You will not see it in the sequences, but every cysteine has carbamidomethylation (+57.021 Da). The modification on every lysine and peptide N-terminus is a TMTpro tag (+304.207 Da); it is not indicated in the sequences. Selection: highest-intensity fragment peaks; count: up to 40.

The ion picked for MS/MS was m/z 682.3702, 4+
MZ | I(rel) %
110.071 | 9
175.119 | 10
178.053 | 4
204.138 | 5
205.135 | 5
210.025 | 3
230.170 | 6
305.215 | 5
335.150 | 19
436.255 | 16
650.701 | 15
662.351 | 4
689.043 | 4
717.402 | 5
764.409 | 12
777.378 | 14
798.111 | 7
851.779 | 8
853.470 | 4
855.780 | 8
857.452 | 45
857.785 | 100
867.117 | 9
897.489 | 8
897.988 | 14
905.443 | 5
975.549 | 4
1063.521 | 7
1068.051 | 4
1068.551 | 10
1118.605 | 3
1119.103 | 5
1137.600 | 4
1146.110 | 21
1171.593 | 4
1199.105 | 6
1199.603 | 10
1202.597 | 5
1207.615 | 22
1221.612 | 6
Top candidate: MPEDQVAKRGTTVQLECR
Conf.: strong, 90%
Mods: only the fixed ones | Formula: C102[13C]14H198N30[15N]4O36S2 | Calculated monoisotopic mass: 2725.4500 Da | Share of listed intensity explained: 35% | Bond coverage: 8 of 17 | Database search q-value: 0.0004 | Protein: Neurofascin (Nfasc, Q810U3) | Position in protein: 527-544 | Protein's organism: Mus musculus | Neutral mass: 2725.452 Da
Peak assignments: y1+ at 175.119, y2+ at 335.150, y9+ at 1063.521, y14++ at 975.549, y14+++ at 650.701, y15+++ at 689.043, y17++ at 1146.110, y17+++ at 764.409, b1+ at 436.255, b3+ at 662.351, b4+ at 777.378, b5+ at 905.443, b14+++ at 717.402, b16+++ at 798.111, y10-NH3+ at 1202.597, y12-NH3++ at 853.470, y17-NH3++ at 1137.600, tag ion at 305.215

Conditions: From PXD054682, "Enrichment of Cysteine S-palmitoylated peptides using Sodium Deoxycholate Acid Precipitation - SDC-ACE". Organisms in this study: Acyrthosiphon pisum and Mus musculus. Sample details: material: tissue membrane protein fraction (pooled TMT mix of six tissues); tmt channels: kidney, heart, brain, liver, brown adipose tissue, white adipose tissue (2 replicates each), tissue mixture; extract: SDC-ACE enriched de-palmitoylated peptides; method: TMTpro labelling, high pH RP fractionation, Orbitrap Exploris 480, HCD; fraction: high pH fraction 04. Digestion of the proteins employed trypsin. The fragmentation method was HCD.